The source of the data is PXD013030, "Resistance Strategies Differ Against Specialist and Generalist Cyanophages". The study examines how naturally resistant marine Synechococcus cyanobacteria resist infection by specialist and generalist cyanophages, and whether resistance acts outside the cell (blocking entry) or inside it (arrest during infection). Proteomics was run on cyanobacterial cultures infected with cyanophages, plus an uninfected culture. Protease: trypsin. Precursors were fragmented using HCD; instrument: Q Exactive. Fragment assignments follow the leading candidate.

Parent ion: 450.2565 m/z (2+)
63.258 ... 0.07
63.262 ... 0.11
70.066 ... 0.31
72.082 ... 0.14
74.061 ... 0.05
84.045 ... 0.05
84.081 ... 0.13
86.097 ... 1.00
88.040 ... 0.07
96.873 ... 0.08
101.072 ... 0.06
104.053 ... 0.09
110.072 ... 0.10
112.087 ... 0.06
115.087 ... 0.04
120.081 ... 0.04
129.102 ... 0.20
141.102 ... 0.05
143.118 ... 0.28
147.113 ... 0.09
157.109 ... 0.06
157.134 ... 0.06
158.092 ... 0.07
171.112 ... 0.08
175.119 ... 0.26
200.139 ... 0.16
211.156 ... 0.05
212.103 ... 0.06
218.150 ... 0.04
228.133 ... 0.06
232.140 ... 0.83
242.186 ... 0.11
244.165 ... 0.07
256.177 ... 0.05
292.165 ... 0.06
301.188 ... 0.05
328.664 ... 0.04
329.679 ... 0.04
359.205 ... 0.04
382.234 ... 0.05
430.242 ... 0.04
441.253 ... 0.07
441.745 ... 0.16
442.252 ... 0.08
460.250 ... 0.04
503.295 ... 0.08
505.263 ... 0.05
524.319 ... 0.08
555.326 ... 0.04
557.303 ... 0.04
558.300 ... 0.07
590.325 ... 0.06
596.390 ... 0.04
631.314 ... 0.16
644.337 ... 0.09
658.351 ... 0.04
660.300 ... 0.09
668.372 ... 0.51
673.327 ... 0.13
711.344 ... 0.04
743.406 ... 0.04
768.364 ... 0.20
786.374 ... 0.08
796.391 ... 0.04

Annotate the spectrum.
175.119,y1
232.140,y2
644.337,y6
743.406,y7
256.177,b2
668.372,b6
157.109,y1-H2O
158.092,y1-NH3
441.253,precursor-H2O 2+
441.745,precursor-NH3 2+
70.066,Imm-P
72.082,Imm-V
86.097,Imm-L/I
88.040,Imm-D
112.087,Imm-R-NH3

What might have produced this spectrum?
* RVPLSDGR, probability 95%

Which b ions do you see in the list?
b2 and b6.

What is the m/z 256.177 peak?
Ion b2 is the peak at m/z 256.177: the first 2 residues (RV), charge 1+.